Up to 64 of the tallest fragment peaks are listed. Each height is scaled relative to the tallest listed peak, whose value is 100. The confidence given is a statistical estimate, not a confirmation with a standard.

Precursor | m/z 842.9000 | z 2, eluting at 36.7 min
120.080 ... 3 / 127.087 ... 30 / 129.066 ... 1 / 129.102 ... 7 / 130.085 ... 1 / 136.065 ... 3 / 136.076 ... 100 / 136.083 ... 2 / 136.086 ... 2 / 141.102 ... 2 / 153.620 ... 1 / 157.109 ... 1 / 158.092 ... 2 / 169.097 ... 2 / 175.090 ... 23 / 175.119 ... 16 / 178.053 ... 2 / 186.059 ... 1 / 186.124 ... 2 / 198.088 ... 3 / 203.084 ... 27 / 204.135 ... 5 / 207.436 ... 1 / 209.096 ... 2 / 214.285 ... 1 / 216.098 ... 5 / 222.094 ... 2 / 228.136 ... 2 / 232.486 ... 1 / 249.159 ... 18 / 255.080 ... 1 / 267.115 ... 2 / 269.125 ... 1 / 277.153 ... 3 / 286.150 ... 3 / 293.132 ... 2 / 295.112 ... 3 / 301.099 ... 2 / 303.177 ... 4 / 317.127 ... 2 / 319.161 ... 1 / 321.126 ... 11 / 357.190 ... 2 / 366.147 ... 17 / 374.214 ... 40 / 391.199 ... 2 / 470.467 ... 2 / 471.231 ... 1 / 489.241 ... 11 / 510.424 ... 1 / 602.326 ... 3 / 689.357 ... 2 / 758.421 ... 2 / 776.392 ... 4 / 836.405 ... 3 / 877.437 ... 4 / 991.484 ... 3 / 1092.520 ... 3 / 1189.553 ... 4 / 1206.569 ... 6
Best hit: AMYINTNTSSLN[Deamidated]AQR (0.99)
PTMs: deamidation on N12
Mass error: -1.9 ppm
Share of listed intensity explained: 75%
Cleavages seen: 13 of 14
Residues the ladder does not order: A1-M2
Assignments:
120.080 ... 3 (n/a) / 127.087 ... 30 (n/a) / 129.066 ... 1 (n/a) / 129.102 ... 7 (n/a) / 130.085 ... 1 (n/a) / 136.065 ... 3 (n/a) / 136.076 ... 100 (immonium Y) / 136.083 ... 2 (n/a) / 136.086 ... 2 (n/a) / 141.102 ... 2 (n/a) / 153.620 ... 1 (n/a) / 157.109 ... 1 (y1-H2O) / 158.092 ... 2 (y1-NH3) / 169.097 ... 2 (n/a) / 175.090 ... 23 (a2) / 175.119 ... 16 (y1) / 178.053 ... 2 (n/a) / 186.059 ... 1 (n/a) / 186.124 ... 2 (n/a) / 198.088 ... 3 (int NT-H2O) / 203.084 ... 27 (b2) / 204.135 ... 5 (n/a) / 207.436 ... 1 (n/a) / 209.096 ... 2 (n/a) / 214.285 ... 1 (n/a) / 216.098 ... 5 (int NT) / 222.094 ... 2 (n/a) / 228.136 ... 2 (int IN) / 232.486 ... 1 (n/a) / 249.159 ... 18 (int YI-CO) / 255.080 ... 1 (n/a) / 267.115 ... 2 (int MY-CO) / 269.125 ... 1 (n/a) / 277.153 ... 3 (int YI) / 286.150 ... 3 (y2-NH3) / 293.132 ... 2 (n/a) / 295.112 ... 3 (int MY) / 301.099 ... 2 (n/a) / 303.177 ... 4 (y2) / 317.127 ... 2 (n/a) / 319.161 ... 1 (n/a) / 321.126 ... 11 (n/a) / 357.190 ... 2 (y3-NH3) / 366.147 ... 17 (b3) / 374.214 ... 40 (y3) / 391.199 ... 2 (int YIN) / 470.467 ... 2 (n/a) / 471.231 ... 1 (y4-H2O) / 489.241 ... 11 (y4) / 510.424 ... 1 (n/a) / 602.326 ... 3 (y5) / 689.357 ... 2 (y6) / 758.421 ... 2 (n/a) / 776.392 ... 4 (y7) / 836.405 ... 3 (n/a) / 877.437 ... 4 (y8) / 991.484 ... 3 (y9) / 1092.520 ... 3 (y10) / 1189.553 ... 4 (y11-NH3) / 1206.569 ... 6 (y11)

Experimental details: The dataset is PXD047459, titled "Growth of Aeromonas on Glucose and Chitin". The study covers Aeromonas bestiarum and Aeromonas rivuli. Experimental condition: strain: DSM 13956; material: culture supernatant (secretome); medium: M9 minimal medium with amorphous chitin 0.5 g/L. The sample was digested using trypsin. Instrument used: Q Exactive HF. Fragmentation used: HCD.